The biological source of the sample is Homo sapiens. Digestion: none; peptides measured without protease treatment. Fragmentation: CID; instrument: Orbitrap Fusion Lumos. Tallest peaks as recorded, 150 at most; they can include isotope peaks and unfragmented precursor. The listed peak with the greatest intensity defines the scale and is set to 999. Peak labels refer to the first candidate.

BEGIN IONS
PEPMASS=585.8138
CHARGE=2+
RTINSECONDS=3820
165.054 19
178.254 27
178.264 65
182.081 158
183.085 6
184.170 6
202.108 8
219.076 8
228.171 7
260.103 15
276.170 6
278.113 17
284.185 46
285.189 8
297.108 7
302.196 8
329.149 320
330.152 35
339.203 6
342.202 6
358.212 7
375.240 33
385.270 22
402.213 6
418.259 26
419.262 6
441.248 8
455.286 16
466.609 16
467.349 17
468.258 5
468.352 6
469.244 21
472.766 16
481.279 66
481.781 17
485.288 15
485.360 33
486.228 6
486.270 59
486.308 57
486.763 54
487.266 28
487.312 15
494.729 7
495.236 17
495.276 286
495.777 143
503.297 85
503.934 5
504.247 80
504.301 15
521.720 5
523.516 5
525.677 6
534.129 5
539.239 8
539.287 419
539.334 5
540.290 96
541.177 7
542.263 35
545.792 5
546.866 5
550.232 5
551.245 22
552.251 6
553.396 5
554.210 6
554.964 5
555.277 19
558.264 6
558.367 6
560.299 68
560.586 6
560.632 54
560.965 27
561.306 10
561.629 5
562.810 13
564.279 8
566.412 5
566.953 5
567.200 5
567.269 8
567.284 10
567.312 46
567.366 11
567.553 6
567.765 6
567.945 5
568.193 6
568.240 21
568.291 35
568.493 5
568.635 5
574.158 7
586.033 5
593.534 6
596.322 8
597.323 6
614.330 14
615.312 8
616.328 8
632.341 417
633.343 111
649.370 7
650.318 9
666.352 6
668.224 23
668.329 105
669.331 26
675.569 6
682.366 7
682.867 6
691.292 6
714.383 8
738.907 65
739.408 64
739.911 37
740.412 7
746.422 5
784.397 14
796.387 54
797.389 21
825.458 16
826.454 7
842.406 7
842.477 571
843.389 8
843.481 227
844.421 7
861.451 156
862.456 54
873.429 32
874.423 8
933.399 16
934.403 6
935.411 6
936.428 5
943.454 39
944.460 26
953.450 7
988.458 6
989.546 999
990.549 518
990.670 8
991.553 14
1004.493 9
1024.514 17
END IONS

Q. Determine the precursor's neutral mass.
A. The calculation (m/z − 1.00728) × 2 returns 1169.613 Da.

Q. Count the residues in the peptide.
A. Length: 9 residues.

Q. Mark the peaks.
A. b8 at 989.546; b7 at 842.477; b8 iso1 at 990.549; y4 at 539.287; b5 at 632.341; y2 at 329.149; b8^2+ at 495.276; b7 iso1 at 843.481; y1 at 182.081; b8^2+ iso1 at 495.777; b5 iso1 at 633.343; y5 at 668.329; y4 iso1 at 540.290; b4 at 503.297; int. VFQE at 504.247; b4-17 at 486.270; b8-17^2+ at 486.763; y6 at 796.387; y7 at 943.454; y2 iso1 at 330.152; b3 at 375.240; b8-17^2+ iso1 at 487.266; y7 iso1 at 944.460; y5 iso1 at 669.331; y6 iso1 at 797.389; y8-18 at 1024.514; b7-17 at 825.458; b4-18 at 485.288; b4 iso1 at 504.301; b5-18 at 614.330; b8 iso2 at 991.553; y5-18 at 650.318; b5-17 at 615.312; b3-17 at 358.212; b2 at 228.171; b7-17 iso1 at 826.454; y1 iso1 at 183.085

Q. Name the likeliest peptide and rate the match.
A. KVFQEPLFY
Match confidence: 99%

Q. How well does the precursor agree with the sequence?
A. The mass error is +0.8 ppm, as the calculated m/z is 585.8133.